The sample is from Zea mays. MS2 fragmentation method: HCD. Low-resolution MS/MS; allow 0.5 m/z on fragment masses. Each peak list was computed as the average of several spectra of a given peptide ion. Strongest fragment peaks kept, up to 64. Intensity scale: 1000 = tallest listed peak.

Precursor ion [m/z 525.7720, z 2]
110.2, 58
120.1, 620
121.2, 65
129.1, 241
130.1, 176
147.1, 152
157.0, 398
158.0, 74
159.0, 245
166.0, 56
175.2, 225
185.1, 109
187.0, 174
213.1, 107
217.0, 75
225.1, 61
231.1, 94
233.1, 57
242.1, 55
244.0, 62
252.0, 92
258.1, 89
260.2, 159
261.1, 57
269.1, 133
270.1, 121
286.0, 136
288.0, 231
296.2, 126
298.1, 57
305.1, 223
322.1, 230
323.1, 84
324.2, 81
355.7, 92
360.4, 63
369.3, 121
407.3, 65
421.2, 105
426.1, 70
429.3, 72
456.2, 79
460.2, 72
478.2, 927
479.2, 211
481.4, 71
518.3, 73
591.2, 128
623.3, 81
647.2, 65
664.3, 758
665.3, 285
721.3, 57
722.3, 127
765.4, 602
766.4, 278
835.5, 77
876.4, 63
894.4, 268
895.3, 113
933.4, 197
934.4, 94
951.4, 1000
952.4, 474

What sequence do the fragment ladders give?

The precursor, m/z 525.7720 with charge state 2+, has neutral mass 1049.529 Da.

y ions read from the C-terminal end; the starting point is water plus a proton (19.018):
y1 175.2: +156.2 = R
y2 322.1: +146.9 = F
y3 421.2: +99.1 = V
y4 478.2: +57.0 = G
y5 664.3: +186.1 = W
y6 765.4: +101.1 = T
y7 894.4: +129.0 = E
y8 951.4: +57.0 = G
Step from the final y ion to the whole peptide (MH+): 99.1 = V

b ladder, starting at 1.007 for a proton, read from the N-terminus:
b? 157.0: +156.0 = perhaps R, or G + V (order unknown)
b? 286.0: +129.0 = E

Match = VGETWGVFR, mass (calc.) = 1049.529 Da.

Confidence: 99%
Peak assignments: y1 (175.2) | y2 (322.1) | y3 (421.2) | y4 (478.2) | y5 (664.3) | y6 (765.4) | y7 (894.4) | y8 (951.4) | b2 (157.0) | b3 (286.0) | y2-NH3 (305.1) | y4-H2O (460.2) | y5-NH3 (647.2) | y8-H2O (933.4) | a2 (129.1) | a3 (258.1) | immonium F (120.1) | immonium W (159.0) | y4+i (479.2) | y5+i (665.3) | y6+i (766.4) | y7+i (895.3) | y8+i (952.4)